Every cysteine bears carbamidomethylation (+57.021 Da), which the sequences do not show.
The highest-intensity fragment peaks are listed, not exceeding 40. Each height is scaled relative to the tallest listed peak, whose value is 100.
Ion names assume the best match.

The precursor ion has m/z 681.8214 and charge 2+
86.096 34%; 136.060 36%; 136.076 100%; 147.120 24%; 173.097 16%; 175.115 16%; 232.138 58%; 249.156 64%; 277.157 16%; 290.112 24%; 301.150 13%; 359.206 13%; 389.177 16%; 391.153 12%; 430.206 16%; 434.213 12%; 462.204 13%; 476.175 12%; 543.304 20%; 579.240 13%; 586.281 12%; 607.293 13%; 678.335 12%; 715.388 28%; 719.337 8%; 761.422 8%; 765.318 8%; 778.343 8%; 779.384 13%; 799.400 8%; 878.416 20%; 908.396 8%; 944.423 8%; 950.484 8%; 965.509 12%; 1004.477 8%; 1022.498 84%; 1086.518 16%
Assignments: 232.138 y2 +GR, 607.293 y5 +LM[Oxidation]D, 678.335 y6 +A, 779.384 y7 +T, 1086.518 y10 +GSY, 277.157 b2 +YI, 430.206 y4-CH4SO, 1022.498 y10-CH4SO, 249.156 a2, 86.096 imm. L/I, 136.076 imm. Y
Peptide: YIGSYTALM[Oxidation]DGR (0.90)
Modifications: oxidation on M9; Formula: C59H91N15O20S; Calculated monoisotopic mass: 1361.6286 Da; Precursor error: -0.2 ppm; Matched intensity: 53%; Bonds covered: 5 of 11; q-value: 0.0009

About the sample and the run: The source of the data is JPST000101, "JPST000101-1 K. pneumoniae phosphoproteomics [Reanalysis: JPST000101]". Derived from Klebsiella pneumoniae. Sample details: extract: phosphopeptide enrichment. Protease: trypsin. Instrument of acquisition: TripleTOF 5600.